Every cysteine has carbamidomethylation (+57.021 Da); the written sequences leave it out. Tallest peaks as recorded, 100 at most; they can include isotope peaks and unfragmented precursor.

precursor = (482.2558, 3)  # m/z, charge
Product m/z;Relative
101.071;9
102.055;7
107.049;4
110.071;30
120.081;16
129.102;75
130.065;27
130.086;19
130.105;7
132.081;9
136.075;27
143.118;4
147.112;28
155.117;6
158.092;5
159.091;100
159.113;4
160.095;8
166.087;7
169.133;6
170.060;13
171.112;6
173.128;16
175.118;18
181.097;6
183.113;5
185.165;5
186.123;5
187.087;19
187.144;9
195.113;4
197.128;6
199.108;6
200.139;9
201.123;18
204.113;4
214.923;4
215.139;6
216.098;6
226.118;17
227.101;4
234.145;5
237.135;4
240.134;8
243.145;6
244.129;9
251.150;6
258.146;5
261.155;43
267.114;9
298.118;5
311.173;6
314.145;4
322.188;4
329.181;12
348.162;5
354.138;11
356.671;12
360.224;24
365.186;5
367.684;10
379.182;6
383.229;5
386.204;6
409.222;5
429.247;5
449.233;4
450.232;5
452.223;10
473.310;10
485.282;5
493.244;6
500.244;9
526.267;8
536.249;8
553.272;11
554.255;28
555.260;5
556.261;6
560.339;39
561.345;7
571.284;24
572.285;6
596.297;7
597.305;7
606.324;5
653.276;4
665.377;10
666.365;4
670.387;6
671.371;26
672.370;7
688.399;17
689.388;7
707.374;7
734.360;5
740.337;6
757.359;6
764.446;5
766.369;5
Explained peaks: y1 = 147.112 | y2 = 261.155 | y3 = 360.224 | y4 = 473.310 | y5 = 560.339 | y6 = 688.399 | b2 = 258.146 | b3 = 386.204 | b4 = 500.244 | b5 = 571.284 | b6 = 757.359 | b6^2 = 379.182 | y1-H2O = 129.102 | y1-NH3 = 130.086 | y2-H2O = 243.145 | y2-NH3 = 244.129 | y6-H2O = 670.387 | y6-NH3 = 671.371 | b2-H2O = 240.134 | b5-H2O = 553.272 | b5-NH3 = 554.255 | b6-NH3 = 740.337 | int(QSL-H2O) = 311.173 | int(QNA) = 314.145 | int(QSL) = 329.181 | immonium Q = 101.071 | immonium E = 102.055 | immonium W = 159.091 | y1-H2O M+1 = 130.105 | immonium W M+1 = 160.095 | b5-NH3 M+1 = 555.260 | y5 M+1 = 561.345 | b5 M+1 = 572.285 | y6-NH3 M+1 = 672.370
Sequence: KEQNAWQSLVNK, 99%
Formula: C63H101N19O20
Explained intensity: 52%
Bonds covered: 10 of 11
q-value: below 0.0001
From protein: Small ribosomal subunit protein bS6 (rpsF, A0AAI8MLE7)
Taxon: Helicobacter cinaedi
Measured neutral mass: 1443.746 Da
Stretches of unproven order: K1-E2

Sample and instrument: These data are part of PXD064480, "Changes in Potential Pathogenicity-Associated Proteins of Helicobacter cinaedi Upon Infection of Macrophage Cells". The sample is from Helicobacter cinaedi CCUG 18818 = ATCC BAA-847. The proteins underwent trypsin digestion. Tandem mass spectra were obtained on Q Exactive HF.